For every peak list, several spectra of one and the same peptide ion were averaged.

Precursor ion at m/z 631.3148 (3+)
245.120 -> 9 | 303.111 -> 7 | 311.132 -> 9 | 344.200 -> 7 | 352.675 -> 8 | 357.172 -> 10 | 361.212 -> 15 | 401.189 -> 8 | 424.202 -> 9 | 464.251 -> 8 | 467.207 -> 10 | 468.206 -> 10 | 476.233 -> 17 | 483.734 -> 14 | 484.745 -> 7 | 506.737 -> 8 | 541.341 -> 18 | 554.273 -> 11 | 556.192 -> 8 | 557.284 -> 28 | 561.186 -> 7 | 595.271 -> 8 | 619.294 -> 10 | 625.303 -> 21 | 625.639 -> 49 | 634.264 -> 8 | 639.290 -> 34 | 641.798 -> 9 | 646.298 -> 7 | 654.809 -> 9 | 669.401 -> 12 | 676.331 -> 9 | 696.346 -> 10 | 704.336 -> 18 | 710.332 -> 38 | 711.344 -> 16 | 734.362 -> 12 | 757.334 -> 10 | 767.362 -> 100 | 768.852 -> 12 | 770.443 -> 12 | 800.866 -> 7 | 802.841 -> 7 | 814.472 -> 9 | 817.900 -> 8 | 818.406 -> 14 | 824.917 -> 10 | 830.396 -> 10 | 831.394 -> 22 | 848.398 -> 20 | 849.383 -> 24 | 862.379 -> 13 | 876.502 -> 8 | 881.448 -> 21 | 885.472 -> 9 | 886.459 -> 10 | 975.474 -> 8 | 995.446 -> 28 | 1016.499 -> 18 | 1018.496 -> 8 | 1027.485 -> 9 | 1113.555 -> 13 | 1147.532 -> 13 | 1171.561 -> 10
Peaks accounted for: 361.212 [y3], 476.233 [y4], 639.290 [y5], 710.332 [y6], 767.362 [y7], 1027.485 [y9], 1171.561 [y11], 654.809 [y12++], 704.336 [y13++], 817.900 [y15++], 357.172 [b3], 506.737 [b9++], 646.298 [y12-NH3++], 467.207 [b4-H2O], 468.206 [b4-NH3], 352.675 [b6-NH3++], 848.398 [b8-NH3], 424.202 [b8-H2O++], 995.446 [b9-NH3], 554.273 [b10-H2O++], 757.334 [b14-H2O++], 800.866 [b15-H2O++], 625.303 [p-H2O+++], 625.639 [p-NH3+++], 464.251 [VQVH internal], 711.344 [y6 13C], 818.406 [y15++ 13C]
Possible peptides:
* QEVQVHSGFLGAYDSVR (0.99)
Mods: none; Theoretical neutral mass: 1890.9224 Da; Bonds covered: 12 of 16; Order taken from the database: Q1-E2, S7-G8, S15-R17

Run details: organism=Zea mays. Fragmentation was carried out by CID.